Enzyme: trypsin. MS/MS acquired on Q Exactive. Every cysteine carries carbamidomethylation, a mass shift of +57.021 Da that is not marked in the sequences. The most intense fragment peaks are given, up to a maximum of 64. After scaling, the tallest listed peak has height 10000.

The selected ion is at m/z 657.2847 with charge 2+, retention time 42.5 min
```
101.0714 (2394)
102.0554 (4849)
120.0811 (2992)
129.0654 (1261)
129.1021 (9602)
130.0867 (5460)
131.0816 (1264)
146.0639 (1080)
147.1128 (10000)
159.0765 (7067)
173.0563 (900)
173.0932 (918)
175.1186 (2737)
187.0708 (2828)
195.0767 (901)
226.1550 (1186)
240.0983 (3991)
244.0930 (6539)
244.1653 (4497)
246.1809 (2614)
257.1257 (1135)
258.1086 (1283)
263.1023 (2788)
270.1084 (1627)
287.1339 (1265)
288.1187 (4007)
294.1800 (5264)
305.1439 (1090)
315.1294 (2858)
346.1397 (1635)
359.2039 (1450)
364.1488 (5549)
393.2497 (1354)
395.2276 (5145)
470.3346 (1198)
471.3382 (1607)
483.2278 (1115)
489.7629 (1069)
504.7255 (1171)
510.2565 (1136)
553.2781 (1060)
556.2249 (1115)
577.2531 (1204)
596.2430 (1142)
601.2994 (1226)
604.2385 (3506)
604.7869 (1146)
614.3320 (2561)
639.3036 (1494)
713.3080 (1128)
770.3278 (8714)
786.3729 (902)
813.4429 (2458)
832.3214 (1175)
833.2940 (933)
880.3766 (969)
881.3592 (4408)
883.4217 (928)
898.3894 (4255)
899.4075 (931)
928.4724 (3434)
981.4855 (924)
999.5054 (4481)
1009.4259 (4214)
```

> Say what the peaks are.
mz,ion
147.1128,y1 +K
246.1809,y2 +V
393.2497,y3 +F
553.2781,y4 +C
713.3080,y5 +C
770.3278,y6 +G
898.3894,y7 +Q
159.0765,b2 +TG
288.1187,b3 +E
129.1021,y1-H2O
130.0867,y1-NH3
881.3592,y7-NH3
1009.4259,y8-NH3
270.1084,b3-H2O
131.0816,a2
315.1294,internal-GEQ
101.0714,imm. Q
102.0554,imm. E
120.0811,imm. F

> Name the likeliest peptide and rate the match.
- TGEQQGCCFVK	99%